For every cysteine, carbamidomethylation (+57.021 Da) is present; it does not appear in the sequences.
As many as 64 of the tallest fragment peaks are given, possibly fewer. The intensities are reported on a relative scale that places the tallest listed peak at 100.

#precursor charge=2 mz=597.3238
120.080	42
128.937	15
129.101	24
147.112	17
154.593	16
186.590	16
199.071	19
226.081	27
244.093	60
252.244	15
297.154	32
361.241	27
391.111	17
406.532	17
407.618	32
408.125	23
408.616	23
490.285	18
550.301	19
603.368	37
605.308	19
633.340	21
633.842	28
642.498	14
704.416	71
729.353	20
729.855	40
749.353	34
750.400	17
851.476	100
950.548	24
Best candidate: ENVFTIETLK (0.99)
Mods: none | Calculated monoisotopic mass: 1192.6340 Da | Precursor mass error: -0.8 ppm | Explained intensity: 51% | Backbone bonds with an ion: 7 of 9 | From protein: ENTH domain-containing protein (epn-1, Q9BI71) | Location: 98-107 | Protein's organism: Caenorhabditis elegans | Observed mass: 1192.633 Da | Stretches of unproven order: E1-N2, T8-L9
Identified fragments: 147.112 [y1]; 361.241 [y3]; 490.285 [y4]; 603.368 [y5]; 704.416 [y6]; 851.476 [y7]; 950.548 [y8]; 244.093 [b2]; 129.101 [y1-H2O]; 226.081 [b2-H2O]; 120.080 [imm. F]

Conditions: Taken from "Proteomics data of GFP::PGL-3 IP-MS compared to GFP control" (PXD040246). The biological material was derived from Caenorhabditis elegans. Sample details: material: embryos; treatment: heat stress (26 °C); extract: GFP-Trap immunoprecipitation. Cleaved with trypsin. Measured on Orbitrap Exploris 480 (HCD).